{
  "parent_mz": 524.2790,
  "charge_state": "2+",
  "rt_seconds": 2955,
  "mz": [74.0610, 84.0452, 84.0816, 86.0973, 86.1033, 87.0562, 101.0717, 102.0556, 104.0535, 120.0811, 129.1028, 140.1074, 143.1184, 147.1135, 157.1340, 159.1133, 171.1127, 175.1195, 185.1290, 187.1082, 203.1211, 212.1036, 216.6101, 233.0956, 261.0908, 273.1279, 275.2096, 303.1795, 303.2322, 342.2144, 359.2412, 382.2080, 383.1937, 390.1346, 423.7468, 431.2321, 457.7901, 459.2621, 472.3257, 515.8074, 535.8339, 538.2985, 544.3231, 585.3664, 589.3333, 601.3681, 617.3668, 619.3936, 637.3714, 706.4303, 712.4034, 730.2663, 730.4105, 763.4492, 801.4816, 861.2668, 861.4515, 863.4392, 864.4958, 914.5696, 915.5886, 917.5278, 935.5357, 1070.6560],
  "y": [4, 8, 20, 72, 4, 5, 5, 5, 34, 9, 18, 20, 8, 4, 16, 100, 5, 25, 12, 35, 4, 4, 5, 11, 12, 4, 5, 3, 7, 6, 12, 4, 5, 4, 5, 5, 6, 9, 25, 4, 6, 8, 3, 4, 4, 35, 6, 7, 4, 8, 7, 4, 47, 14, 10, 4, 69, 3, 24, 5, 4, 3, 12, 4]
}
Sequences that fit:
1. SVMEELK(prop)R | 90%
Formula: C44H78N12O15S; Calculated monoisotopic mass: 1046.5430 Da; Error: +0.4 ppm; Matched intensity: 61%; Order taken from the database: S1-V2
Peak identities: 175.1195 -> y1 +R, 359.2412 -> y2 +K(prop), 472.3257 -> y3 +L, 601.3681 -> y4 +E, 730.4105 -> y5 +E, 861.4515 -> y6 +M, 431.2321 -> y6^2+, 187.1082 -> b2 +SV, 342.2144 -> y2-17, 712.4034 -> y5-18, 159.1133 -> a2, 233.0956 -> internal ME-28, 261.0908 -> internal ME, 390.1346 -> internal MEE, 84.0452 -> Imm-E-18, 86.0973 -> Imm-L/I, 102.0556 -> Imm-E, 104.0535 -> Imm-M

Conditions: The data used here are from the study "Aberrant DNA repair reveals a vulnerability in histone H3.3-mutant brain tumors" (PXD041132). Sampled organism(s): Homo sapiens. Proteins were digested with trypsin. Fragment spectra were generated by HCD and measured on Q Exactive HF.